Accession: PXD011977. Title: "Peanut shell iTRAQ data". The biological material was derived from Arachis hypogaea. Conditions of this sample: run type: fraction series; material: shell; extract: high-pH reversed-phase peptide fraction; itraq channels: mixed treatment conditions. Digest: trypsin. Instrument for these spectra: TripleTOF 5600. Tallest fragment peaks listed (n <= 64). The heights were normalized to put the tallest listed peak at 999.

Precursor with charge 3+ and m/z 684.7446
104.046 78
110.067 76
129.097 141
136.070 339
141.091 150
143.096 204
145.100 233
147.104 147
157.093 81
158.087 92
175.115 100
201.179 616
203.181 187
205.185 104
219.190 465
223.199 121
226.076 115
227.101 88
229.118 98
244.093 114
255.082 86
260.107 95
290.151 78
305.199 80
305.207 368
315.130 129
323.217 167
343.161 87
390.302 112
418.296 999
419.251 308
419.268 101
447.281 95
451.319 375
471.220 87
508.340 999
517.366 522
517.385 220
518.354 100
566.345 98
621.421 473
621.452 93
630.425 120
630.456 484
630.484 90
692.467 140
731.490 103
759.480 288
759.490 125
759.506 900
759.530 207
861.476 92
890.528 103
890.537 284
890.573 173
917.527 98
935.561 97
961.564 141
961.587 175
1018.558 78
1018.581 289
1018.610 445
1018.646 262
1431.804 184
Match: [iTRAQ8plex]-IVLEMAGVENALGK[iTRAQ8plex]
P(correct): 99%
Calculated mass: 2051.1910 Da | Error: +10.2 ppm | Explained intensity: 39% | Cleavages seen: 12 of 13 | Order taken from the database: E9-N10
Annotation:
508.34  y2
418.30  b1
517.37  b2
630.46  b3
621.42  y3
451.32  y1
1018.58  b7
1431.80  b11
961.56  b6
692.47  y4
315.13  internal ENA
759.49  b4
390.30  a1
890.53  b5
917.53  y6-H2O
935.56  y6
260.11  internal MAG
343.16  internal VEN